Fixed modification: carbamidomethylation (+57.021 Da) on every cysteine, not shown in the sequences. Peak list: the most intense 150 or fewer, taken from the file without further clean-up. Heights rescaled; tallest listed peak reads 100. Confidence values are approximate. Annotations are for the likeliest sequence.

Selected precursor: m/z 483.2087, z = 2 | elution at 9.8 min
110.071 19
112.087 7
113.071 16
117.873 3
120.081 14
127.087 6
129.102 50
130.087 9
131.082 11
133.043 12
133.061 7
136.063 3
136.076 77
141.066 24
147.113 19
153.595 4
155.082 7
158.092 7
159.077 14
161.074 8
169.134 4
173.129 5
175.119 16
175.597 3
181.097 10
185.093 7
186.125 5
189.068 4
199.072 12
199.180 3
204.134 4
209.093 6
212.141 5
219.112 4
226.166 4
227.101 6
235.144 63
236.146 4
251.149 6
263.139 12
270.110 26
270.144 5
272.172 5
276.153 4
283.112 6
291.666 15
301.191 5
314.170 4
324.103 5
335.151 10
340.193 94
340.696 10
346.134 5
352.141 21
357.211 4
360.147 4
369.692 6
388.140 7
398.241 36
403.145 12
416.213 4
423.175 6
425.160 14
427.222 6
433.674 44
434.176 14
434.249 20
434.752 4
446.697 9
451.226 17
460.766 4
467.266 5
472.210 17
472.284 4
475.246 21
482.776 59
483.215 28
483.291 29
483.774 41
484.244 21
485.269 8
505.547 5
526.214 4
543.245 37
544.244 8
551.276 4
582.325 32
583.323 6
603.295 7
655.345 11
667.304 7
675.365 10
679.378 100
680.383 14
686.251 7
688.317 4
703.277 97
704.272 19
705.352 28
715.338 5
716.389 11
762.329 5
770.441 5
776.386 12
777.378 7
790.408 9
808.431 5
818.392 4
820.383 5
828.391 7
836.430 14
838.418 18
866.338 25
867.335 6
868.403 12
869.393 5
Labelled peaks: 703.277 y5 | 136.076 imm Y | 235.144 a2 | 433.674 y6^2 | 543.245 y4 | 866.338 y6 | 352.141 y5^2 | 110.071 imm H | 472.210 y3 | 175.119 y1 | 434.176 y6^2 isotope | 425.160 y6-NH3^2 | 133.043 imm C(cam) | 263.139 b2 | 335.151 y2 | 544.244 y4 isotope | 112.087 imm R-NH3 | 158.092 y1-NH3 | 686.251 y5-NH3 | 867.335 y6 isotope | 423.175 b3 | 526.214 y4-NH3 | 236.146 a2 isotope
What it could be:
  VYCAHCR	secure, 99%
Modifications: only the fixed ones; Elemental formula: C39H60N14O11S2; Monoisotopic mass: 964.4007 Da; Explained intensity: 31%; Bonds covered: 6 of 6; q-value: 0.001

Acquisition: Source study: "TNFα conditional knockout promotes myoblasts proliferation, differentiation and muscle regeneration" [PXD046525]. The sample material stems from Mus musculus. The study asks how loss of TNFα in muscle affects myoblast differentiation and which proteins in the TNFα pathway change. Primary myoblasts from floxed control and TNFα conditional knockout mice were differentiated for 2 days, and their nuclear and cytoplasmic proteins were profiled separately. Sample details: material: primary myoblasts; genotype: floxed control (Tnf flox); time: 2 days differentiation; extract: nuclear protein fraction. enzyme=trypsin. Tandem mass spectra were obtained on Orbitrap Exploris 480 by means of HCD fragmentation.